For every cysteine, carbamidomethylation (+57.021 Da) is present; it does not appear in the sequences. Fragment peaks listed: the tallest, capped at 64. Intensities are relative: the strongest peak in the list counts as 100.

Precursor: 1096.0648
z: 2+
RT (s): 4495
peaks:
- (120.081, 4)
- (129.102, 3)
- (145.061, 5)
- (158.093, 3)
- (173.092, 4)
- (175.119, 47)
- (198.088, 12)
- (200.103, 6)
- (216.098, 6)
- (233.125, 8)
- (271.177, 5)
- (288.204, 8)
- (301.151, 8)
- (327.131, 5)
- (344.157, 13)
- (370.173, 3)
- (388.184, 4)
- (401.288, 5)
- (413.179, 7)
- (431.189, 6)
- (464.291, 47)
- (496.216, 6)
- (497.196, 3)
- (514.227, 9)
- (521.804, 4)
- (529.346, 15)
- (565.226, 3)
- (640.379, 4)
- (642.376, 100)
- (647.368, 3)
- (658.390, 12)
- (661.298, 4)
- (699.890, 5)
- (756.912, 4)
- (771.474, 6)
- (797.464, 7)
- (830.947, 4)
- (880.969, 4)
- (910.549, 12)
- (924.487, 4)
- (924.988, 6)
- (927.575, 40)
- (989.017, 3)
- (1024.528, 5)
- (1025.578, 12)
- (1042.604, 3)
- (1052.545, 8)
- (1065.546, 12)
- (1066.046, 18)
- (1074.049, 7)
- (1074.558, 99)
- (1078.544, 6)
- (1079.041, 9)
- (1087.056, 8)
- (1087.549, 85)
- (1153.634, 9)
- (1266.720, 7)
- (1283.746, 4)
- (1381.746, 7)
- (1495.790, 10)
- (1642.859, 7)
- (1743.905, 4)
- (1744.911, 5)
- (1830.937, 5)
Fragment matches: y1 at 175.12; y2 at 288.20; y3 at 401.29; y4 at 529.35; y5 at 658.39; y7 at 927.58; y8 at 1042.60; y10 at 1283.75; y10²⁺ at 642.38; y11²⁺ at 699.89; y12²⁺ at 756.91; y14²⁺ at 880.97; y15²⁺ at 924.49; b1 at 145.06; b2 at 216.10; b3 at 344.16; b4 at 431.19; y1-NH3 at 158.09; y2-NH3 at 271.18; y5-H2O at 640.38; y6-NH3 at 797.46; y7-NH3 at 910.55; y8-NH3 at 1025.58; y9-NH3 at 1153.63; y10-NH3 at 1266.72; y11-NH3 at 1381.75; y12-NH3 at 1495.79; y13-NH3 at 1642.86; y14-NH3 at 1743.91; y15-NH3 at 1830.94; b2-H2O at 198.09; b3-NH3 at 327.13; b4-H2O at 413.18; b5-H2O at 514.23; b6-H2O at 661.30; precursor-H2O²⁺ at 1087.06; precursor-NH3²⁺ at 1087.55; internal AQ at 200.10; internal AQST at 388.18; immonium F at 120.08; y15²⁺ M+1 at 924.99; y14-NH3 M+1 at 1744.91
Plausible peptides:
- (+43.01)-TAQSTFNDLQDLREQILR: 99%
Modified residues: carbamylation on the N-terminus | Calculated mass: 2190.1029 Da | Precursor error: +5.5 ppm | Matched intensity: 66% | Precursor neutral mass: 2190.115 Da | Order not shown by the fragments: T5-F6, L9-Q10, L12-R13

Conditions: Biological source: Homo sapiens. The sample: clinical group: histologically normal; time: adult; material: natural killer cells; extract: basic reversed-phase peptide fractionation; method: basic reversed-phase fractionation, LTQ Orbitrap Elite; fraction: 17. The data were collected using HCD fragmentation.